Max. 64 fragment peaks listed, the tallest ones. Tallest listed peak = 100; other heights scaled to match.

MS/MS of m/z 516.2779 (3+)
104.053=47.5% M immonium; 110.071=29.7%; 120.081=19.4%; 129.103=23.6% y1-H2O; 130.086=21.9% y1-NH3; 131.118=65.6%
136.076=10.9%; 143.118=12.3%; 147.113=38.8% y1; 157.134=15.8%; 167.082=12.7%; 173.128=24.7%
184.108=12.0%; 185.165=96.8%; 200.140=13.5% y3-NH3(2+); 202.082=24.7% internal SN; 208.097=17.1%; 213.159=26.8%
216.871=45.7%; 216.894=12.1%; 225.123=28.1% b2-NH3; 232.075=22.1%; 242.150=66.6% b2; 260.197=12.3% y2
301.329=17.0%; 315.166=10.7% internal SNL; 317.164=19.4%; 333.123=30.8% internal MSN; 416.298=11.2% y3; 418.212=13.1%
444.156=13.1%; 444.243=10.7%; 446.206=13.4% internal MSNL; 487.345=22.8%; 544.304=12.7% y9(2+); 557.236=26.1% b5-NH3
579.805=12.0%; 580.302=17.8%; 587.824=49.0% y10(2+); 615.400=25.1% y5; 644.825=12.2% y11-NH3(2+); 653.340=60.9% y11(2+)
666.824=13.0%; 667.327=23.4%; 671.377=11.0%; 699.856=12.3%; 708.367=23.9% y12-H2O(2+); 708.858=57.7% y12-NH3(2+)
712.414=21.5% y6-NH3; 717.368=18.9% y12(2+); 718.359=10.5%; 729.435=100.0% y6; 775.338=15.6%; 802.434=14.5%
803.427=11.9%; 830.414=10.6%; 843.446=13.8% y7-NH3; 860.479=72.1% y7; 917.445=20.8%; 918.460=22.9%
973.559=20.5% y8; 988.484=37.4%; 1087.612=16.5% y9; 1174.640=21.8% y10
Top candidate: IQMSNLMNQARLK, high
Formula: C64H115N21O19S2 | Cleavages seen: 11 of 12 | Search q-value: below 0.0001 | Protein match: V-type proton ATPase subunit E 1 (Atp6v1e1, P50518) | Protein positions: 70-82 | Protein's organism: Mus musculus | Observed mass: 1545.812 Da

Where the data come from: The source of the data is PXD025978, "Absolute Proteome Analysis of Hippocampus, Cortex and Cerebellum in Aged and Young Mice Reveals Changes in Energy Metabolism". Sample origin: Mus musculus. Recorded for this sample: strain: C57BL/10J; extract: SDS lysate, MED FASP LysC and trypsin digest. Proteolytic enzyme: trypsin. Instrument = Q Exactive HF; fragmentation = HCD.